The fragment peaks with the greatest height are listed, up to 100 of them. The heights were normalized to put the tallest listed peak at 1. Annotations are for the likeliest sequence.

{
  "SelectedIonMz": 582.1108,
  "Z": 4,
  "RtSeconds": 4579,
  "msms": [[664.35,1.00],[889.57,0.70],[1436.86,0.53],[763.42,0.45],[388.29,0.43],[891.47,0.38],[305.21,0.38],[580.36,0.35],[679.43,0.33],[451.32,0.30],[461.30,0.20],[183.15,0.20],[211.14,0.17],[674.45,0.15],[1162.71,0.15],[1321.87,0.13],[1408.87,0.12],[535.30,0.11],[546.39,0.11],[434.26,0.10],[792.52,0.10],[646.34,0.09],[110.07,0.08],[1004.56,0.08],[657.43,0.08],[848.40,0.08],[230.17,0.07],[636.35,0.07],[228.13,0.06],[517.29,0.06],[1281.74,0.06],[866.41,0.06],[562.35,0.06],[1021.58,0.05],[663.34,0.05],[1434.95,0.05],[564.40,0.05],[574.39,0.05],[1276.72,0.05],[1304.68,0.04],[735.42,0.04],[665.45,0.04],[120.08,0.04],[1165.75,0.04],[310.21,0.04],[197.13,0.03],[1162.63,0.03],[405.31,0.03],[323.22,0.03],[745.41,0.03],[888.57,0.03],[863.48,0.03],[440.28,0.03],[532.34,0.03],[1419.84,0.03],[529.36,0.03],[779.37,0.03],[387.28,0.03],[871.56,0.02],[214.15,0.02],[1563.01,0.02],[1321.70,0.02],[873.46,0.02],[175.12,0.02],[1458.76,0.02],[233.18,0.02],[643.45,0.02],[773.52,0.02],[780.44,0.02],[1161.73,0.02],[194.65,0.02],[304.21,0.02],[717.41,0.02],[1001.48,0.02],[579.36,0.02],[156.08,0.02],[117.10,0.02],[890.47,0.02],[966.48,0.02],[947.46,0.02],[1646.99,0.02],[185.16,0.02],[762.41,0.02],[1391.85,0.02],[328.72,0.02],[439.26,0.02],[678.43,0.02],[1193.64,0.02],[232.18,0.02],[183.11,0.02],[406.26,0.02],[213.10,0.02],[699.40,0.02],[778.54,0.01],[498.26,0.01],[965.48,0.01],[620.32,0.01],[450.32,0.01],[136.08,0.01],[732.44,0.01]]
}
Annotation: 183.15 is internal-PL-CO; 211.14 is internal-PL; 228.13 is internal-VQ; 305.21 is whole tag; 310.21 is internal-PLV; 406.26 is a1; 434.26 is b1; 439.26 is internal-PLVE; 451.32 is y1; 517.29 is b2-H2O; 535.30 is b2; 546.39 is internal-LK[TMTpro]; 562.35 is y2-H2O; 580.36 is y2; 636.35 is a3; 643.45 is internal-LK[TMTpro]P; 646.34 is b3-H2O; 664.35 is b3; 674.45 is internal-QLK[TMTpro]; 679.43 is y3; 735.42 is a4; 745.41 is b4-H2O; 763.42 is b4; 773.52 is internal-VQLK[TMTpro]; 792.52 is y4; 863.48 is a5; 871.56 is y5-H2O; 873.46 is b5-H2O; 889.57 is y5; 891.47 is b5; 1004.56 is b6; 1321.87 is y6; 1408.87 is a7; 1419.84 is b7-NH3; 1434.95 is y7; 1436.86 is b7; 1563.01 is y8; 1646.99 is b9
Best candidate: [TMTpro]-ETEVQLK[TMTpro]PLVEK[TMTpro]
Probability: 99%
Alternative assignments: none
Chemical formula: C87[13C]21H184N18[15N]6O30 | Backbone bonds with an ion: 11 of 11 | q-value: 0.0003 | Protein's organism: Rattus norvegicus | Neutral mass: 2324.414 Da | Order not fixed by the main ion series: none

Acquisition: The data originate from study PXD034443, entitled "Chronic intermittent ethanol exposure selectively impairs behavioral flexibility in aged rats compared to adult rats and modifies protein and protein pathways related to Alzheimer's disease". The sample material stems from Rattus norvegicus. The protease used was trypsin. Instrument | Q Exactive HF.